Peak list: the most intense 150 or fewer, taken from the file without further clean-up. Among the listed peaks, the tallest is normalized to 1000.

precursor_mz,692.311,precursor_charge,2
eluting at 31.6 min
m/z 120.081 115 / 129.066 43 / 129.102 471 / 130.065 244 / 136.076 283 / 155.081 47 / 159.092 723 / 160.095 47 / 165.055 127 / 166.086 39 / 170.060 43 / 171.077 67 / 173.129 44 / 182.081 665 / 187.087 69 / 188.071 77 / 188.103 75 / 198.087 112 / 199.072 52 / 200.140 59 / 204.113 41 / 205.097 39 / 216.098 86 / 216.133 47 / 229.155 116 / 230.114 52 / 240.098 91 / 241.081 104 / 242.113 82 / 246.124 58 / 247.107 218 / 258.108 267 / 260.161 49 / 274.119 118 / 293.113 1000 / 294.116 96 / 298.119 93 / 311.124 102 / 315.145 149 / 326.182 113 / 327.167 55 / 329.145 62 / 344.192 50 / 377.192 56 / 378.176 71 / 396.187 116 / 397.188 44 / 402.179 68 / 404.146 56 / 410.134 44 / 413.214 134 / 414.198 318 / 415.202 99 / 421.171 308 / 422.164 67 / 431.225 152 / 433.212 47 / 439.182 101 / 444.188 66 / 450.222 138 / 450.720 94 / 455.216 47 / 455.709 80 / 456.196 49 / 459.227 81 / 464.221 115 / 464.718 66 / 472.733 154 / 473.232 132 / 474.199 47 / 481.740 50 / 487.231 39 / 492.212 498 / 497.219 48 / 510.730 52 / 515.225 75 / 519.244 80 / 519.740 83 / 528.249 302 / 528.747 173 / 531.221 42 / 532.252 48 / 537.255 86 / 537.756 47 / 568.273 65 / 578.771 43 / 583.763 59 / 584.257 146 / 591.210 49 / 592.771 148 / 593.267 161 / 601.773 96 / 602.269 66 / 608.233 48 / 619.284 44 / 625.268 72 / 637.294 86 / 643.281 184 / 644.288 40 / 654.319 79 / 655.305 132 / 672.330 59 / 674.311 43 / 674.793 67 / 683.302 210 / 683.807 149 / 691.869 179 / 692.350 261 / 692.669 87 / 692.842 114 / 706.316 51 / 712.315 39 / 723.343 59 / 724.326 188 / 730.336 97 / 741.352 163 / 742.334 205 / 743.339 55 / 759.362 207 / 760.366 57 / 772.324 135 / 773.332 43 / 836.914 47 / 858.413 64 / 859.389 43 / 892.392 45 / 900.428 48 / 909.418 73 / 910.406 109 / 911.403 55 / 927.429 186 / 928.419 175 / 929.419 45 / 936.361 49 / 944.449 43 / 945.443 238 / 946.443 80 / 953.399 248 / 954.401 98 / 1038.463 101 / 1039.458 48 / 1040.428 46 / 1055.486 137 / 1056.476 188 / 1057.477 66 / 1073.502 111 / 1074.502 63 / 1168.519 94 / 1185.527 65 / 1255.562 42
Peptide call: QSKSPGSSWQEY (very high)
Modifications: none | Molecular formula: C60H86N16O22 | Calculated mass: 1382.6103 Da | Matched intensity: 61% | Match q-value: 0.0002 | Species: Homo sapiens | Residues the ladder does not order: P5-S7
Ions assigned: 182.08 y_1; 311.12 y_2; 439.18 y_3; 625.27 y_4; 953.40 y_8; 1040.43 y_9; 1168.52 y_10; 1255.56 y_11; 216.10 b_2; 344.19 b_3; 431.23 b_4; 672.33 b_7; 759.36 b_8; 945.44 b_9; 1073.50 b_10; 537.26 b_10(2+); 601.77 b_11(2+); 293.11 y_2-H2O; 421.17 y_3-H2O; 608.23 y_4-NH3; 619.28 y_11-H2O(2+); 198.09 b_2-H2O; 199.07 b_2-NH3; 326.18 b_3-H2O; 327.17 b_3-NH3; 413.21 b_4-H2O; 414.20 b_4-NH3; 568.27 b_6-NH3; 654.32 b_7-H2O; 655.31 b_7-NH3; 741.35 b_8-H2O; 742.33 b_8-NH3; 927.43 b_9-H2O; 928.42 b_9-NH3; 464.22 b_9-H2O(2+); 1055.49 b_10-H2O; 1056.48 b_10-NH3; 528.25 b_10-H2O(2+); 1185.53 b_11-NH3; 592.77 b_11-H2O(2+); 593.27 b_11-NH3(2+); 188.10 a_2; 683.30 precursor-H2O(2+); 155.08 PG internal; 216.13 SK internal; 230.11 QE-CO internal; 240.10 QE-H2O internal; 242.11 SPG internal; 246.12 SW-CO internal; 258.11 QE internal; 274.12 SW internal; 315.15 WQ internal; 329.15 SPGS internal; 402.18 SWQ internal; 444.19 WQE internal; 515.23 PGSSW internal; 531.22 SWQE internal; 643.28 PGSSWQ internal; 136.08 immonium Y; 159.09 immonium W; 160.10 immonium W M+1; 294.12 y_2-H2O M+1; 415.20 b_4-NH3 M+1; 464.72 b_9-H2O(2+) M+1; 528.75 b_10-H2O(2+) M+1; 537.76 b_10(2+) M+1; 644.29 PGSSWQ internal M+1; 683.81 precursor-H2O(2+) M+1; 743.34 b_8-NH3 M+1; 760.37 b_8 M+1; 929.42 b_9-NH3 M+1; 946.44 b_9 M+1; 954.40 y_8 M+1; 1057.48 b_10-NH3 M+1; 1074.50 b_10 M+1

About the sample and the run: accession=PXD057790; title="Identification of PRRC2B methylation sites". The sample is from Homo sapiens. Sample details: strain: HEK 293T; extract: chymotrypsin digest. The enzyme used for digestion was chymotrypsin. The instrument in this experiment was Q Exactive; ions were fragmented by HCD.